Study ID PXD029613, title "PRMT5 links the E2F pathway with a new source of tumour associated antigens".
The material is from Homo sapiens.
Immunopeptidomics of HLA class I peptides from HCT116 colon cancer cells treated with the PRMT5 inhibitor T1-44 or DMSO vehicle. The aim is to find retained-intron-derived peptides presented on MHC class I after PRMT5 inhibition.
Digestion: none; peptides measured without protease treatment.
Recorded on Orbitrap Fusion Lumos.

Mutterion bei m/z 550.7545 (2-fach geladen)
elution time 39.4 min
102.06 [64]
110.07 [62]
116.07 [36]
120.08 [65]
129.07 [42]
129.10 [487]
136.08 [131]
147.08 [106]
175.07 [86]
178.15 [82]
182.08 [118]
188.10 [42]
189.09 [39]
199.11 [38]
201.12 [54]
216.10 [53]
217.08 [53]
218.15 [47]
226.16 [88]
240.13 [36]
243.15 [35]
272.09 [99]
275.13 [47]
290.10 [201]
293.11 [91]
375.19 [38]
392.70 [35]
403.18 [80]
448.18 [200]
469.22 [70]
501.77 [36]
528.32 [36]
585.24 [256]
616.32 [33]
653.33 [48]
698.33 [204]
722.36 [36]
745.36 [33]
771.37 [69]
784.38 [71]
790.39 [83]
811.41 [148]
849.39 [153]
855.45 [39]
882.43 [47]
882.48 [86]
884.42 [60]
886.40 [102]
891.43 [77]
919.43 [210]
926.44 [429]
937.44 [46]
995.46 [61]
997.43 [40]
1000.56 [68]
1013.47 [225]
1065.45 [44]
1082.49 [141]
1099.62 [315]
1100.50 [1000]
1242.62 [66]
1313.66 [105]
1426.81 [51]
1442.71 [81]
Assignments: y1 +Y at 182.08, y3 +HE at 448.18, y4 +H at 585.24, y5 +L at 698.33, y6 +L at 811.41, y7 +D at 926.44, y8 +S at 1013.47, b2 +SS at 175.07, b3 +D at 290.10, b4 +L at 403.18, b6 +LH at 653.33, b7 +H at 790.39, b8 +E at 919.43, y2-18 at 293.11, y8-18 at 995.46, b3-18 at 272.09, a2 at 147.08, a4 at 375.19, a8 at 891.43, precursor at 1100.50, immonium E at 102.06, immonium H at 110.07, immonium Y at 136.08
Best hit: SSDLLHHEY
Confidence: 99%
Modified residues: none | Error: +0.9 ppm | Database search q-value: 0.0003 | Source protein: Cyclin-dependent kinase-like 3 (CDKL3, Q8IVW4) | Protein positions: 277-285 | Species: Homo sapiens | Observed mass: 1099.494 Da | Order not fixed by the main ion series: none